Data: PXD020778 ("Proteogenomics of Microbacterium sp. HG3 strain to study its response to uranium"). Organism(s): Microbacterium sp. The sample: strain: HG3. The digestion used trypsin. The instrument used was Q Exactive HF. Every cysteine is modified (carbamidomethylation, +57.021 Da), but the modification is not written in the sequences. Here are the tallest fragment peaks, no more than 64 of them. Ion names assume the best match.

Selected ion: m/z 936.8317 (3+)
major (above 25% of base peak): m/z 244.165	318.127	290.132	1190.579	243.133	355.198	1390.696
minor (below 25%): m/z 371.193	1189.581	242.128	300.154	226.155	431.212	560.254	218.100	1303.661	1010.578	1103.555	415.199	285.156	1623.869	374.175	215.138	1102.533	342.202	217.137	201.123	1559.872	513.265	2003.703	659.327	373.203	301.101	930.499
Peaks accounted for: 244.165 [y2+ +PK], 373.203 [y3+ +E], 1010.578 [y10+], 318.127 [b2+ +WM], 431.212 [b3+ +I], 560.254 [b4+ +E], 659.327 [b5+ +V], 226.155 [y2-H2O+], 355.198 [y3-H2O+], 290.132 [a2+], 201.123 [internal TV], 215.138 [internal LT], 243.133 [internal IE], 285.156 [internal VQG], 342.202 [internal IEV], 374.175 [internal MIE], 415.199 [internal VM[Oxidation]AP]
Shortlist:
#1 WMIEVQGVPADRVVM[Oxidation]APLGGLTVEPK (0.90)
Modifications: oxidation on M15; Calculated monoisotopic mass: 2807.4714 Da; Error: +0.7 ppm; Matched intensity: 65%; Bond coverage: 7 of 25; Measured neutral mass: 2807.473 Da